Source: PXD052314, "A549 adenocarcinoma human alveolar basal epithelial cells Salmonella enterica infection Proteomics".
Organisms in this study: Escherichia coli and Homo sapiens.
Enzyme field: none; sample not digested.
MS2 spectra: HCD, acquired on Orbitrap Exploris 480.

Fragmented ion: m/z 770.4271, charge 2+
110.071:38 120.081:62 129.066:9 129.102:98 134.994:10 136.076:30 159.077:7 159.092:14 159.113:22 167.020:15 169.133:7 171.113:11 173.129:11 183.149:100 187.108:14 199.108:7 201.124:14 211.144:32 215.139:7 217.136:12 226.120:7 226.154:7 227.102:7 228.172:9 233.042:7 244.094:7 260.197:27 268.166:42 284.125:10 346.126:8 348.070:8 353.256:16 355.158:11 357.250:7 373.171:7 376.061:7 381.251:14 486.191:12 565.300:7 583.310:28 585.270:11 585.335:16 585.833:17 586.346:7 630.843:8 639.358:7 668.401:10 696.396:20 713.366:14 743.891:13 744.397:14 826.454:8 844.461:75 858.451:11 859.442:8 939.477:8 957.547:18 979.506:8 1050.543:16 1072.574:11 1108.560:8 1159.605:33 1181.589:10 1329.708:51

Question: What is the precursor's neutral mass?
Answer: 1538.840 Da; that is (m/z − 1.00728) times 2.

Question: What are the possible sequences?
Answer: PIGLSDIPGEAMVKL, very high

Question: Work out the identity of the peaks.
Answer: 171.113 IG internal | 173.129 LS-CO internal | 183.149 a2+ | 201.124 LS internal | 211.144 b2+ | 228.172 VK internal | 260.197 y2+ | 268.166 b3+ | 284.125 PGE internal | 353.256 a4+ | 373.171 GLSD internal | 381.251 b4+ | 565.300 b6-H2O+ | 583.310 b6+ | 585.270 PGEAMV internal | 668.401 a7+ | 696.396 b7+ | 826.454 y8-H2O+ | 844.461 y8+ | 957.547 y9+ | 979.506 b10+ | 1050.543 b11+ | 1072.574 y10+ | 1159.605 y11+ | 1181.589 b12+ | 1329.708 y13+